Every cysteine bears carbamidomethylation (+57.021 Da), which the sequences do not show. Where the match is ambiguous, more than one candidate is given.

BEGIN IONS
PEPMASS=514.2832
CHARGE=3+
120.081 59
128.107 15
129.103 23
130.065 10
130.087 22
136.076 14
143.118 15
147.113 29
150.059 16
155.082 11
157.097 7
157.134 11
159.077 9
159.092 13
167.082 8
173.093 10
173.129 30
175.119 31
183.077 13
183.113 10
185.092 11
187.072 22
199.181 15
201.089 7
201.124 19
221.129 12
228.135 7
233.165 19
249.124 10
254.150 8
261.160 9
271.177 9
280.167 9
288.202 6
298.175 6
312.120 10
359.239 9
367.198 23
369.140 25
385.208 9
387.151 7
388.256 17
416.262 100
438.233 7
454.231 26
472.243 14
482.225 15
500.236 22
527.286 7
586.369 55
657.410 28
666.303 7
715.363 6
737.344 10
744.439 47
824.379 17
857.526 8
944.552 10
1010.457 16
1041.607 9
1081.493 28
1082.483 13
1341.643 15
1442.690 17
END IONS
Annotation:
175.119 → y1
288.202 → y2
359.239 → y3
416.262 → y4
586.369 → y6
657.410 → y7
744.439 → y8
857.526 → y9
944.552 → y10
1041.607 → y11
201.089 → b2
387.151 → b4
500.236 → b5
271.177 → y2-NH3
183.077 → b2-H2O
312.120 → b3-H2O
369.140 → b4-H2O
482.225 → b5-H2O
666.303 → b7-H2O
173.093 → a2
472.243 → a5
228.135 → int AVG
280.167 → int IPS-H2O
298.175 → int IPS
385.208 → int PSLS
527.286 → int PSLSAA
Peptide candidates:
- EAEGIPSLSAAVGALR - secure, 99%
Modifications: none
Mass error: +1.4 ppm
Explained intensity: 43%
Bonds covered: 12 of 15
Protein: Amidohydrolase-related domain-containing protein (SMACR_09539, A0A8S9A0V4)
Taxon: Sordaria macrospora
Residues whose order the peaks leave open: E1-A2, E3-G4, A11-V12

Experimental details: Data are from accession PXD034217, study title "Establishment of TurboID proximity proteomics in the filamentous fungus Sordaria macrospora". The analysed material came from Sordaria macrospora. Conditions of this sample: material: mycelium; medium: Sordaria Westergaard's medium with 50 nM biotin and 40 mg/L arginine; time: 4 days growth; treatment: biotin boost 10 µM, 30 min; extract: biotin affinity purification (Strep-Tactin). Protease: trypsin. The mass spectrometer was Q Exactive HF. Note that fragments of known charge are reported as if singly charged.